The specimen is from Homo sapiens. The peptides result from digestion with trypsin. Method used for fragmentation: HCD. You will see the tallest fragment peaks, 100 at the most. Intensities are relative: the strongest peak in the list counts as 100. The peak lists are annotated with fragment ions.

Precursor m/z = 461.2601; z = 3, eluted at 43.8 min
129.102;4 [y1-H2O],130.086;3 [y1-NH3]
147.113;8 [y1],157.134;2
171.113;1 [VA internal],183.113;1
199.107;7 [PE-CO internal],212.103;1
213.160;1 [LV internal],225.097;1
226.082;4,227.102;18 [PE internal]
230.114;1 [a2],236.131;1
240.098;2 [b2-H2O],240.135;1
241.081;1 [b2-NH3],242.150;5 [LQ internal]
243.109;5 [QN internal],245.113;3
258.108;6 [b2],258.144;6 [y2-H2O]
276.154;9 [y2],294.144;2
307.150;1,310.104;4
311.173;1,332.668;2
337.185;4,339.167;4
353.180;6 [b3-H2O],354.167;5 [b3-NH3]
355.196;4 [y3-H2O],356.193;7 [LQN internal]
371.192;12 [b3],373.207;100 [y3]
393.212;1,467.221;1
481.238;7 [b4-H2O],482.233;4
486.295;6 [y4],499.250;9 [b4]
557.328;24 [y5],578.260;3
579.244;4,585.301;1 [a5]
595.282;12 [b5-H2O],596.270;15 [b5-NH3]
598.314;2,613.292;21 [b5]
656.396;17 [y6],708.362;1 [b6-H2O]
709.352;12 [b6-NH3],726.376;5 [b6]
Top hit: QELQNLVAIPEK
Reliability: 99%
Not ruled out: nothing close
Modified residues: none | Elemental formula: C61H104N16O20 | Theoretical neutral mass: 1380.7613 Da | Share of listed intensity explained: 87% | Backbone bonds with an ion: 10 of 11 | Protein: bMERB domain-containing protein 1 (BMERB1, Q96MC5) | Protein's organism: Homo sapiens | Observed mass: 1380.758 Da | Order not fixed by the main ion series: Q1-E2